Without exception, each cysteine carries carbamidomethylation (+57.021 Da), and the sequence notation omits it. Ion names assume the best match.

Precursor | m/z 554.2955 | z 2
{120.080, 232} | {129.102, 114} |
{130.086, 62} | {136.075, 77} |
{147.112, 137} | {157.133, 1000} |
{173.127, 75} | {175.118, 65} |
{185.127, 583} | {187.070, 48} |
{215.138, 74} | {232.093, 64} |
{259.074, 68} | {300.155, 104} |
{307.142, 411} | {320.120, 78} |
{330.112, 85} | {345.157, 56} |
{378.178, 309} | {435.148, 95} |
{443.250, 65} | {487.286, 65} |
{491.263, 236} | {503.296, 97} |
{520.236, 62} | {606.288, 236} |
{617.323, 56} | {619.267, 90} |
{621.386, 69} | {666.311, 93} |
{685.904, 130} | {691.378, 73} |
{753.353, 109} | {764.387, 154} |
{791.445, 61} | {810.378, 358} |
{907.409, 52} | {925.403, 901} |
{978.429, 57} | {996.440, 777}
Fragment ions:
120.080: immonium F
129.102: y1-H2O
130.086: y1-NH3
147.112: y1
487.286: y5
617.323: y6-NH3
691.378: y7
ID: VAM(ox)VGFPSVGK
Conf.: 90%
Modifications: oxidation on M3
Chemical formula: C50H82N12O14S
Backbone bonds with an ion: 3 of 10
Measured neutral mass: 1106.576 Da
Residues whose order the peaks leave open: V1-V4, G5-F6, P7-G10

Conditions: The sample was prepared from Caenorhabditis elegans. Immunoprecipitation-mass spectrometry was used to identify protein components of PGL granules in heat-stressed Caenorhabditis elegans embryos. GFP::PGL-3 was pulled down with GFP-Trap beads from extracts of embryos grown at 26 °C and compared with a GFP-only control pull-down. The sample: material: embryos; treatment: heat stress (26 °C); extract: GFP-Trap immunoprecipitation. The proteins had been digested by trypsin. Run on Orbitrap Exploris 480, fragmented with HCD.